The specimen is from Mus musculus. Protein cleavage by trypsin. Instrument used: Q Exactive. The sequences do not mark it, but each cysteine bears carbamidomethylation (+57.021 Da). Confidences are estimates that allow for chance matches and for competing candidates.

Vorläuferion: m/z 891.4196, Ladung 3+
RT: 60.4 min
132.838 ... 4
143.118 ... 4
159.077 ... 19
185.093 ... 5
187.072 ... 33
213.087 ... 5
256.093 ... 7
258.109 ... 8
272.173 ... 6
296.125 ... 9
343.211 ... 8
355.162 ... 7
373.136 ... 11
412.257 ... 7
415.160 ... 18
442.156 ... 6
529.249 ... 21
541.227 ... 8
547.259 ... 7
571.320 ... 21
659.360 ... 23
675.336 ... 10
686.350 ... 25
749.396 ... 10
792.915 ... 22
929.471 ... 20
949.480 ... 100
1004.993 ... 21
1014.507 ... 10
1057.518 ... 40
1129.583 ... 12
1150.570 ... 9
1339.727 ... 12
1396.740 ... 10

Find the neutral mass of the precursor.
Neutral mass: 2671.237 Da; formula: (m/z − 1.00728) × 3.

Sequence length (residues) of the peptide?
Residues: 26.

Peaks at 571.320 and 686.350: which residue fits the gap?
For a gap of 115.030, the match is aspartate (D), with residue mass 115.027.

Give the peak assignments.
272.173: y2; 343.211: y3; 571.320: y5; 686.350: y6; 929.471: y8; 1129.583: y10; 1339.727: y12; 1396.740: y13; 749.396: y14++; 792.915: y15++; 949.480: y18++; 1057.518: y20++; 1150.570: y22++; 187.072: b2; 258.109: b3; 373.136: b4; 1004.993: y19-H2O++; 442.156: b5-H2O; 541.227: b6-H2O; 159.077: a2; 185.093: int PS

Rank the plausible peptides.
{"N(deam)AADSVSEPSESTGPITVKDDVEAPR": "98%"}

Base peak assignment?
You are looking at y18++ at m/z 949.480, which corresponds to the last 18 residues (PSESTGPITVKDDVEAPR), charge 2+.

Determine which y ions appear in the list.
y2, y3, y5, y6, y8, y10, y12, y13, y14, y15, y18, y20 and y22.

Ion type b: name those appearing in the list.
b2, b3 and b4.

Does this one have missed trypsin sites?
Count: 1. Location: after K19.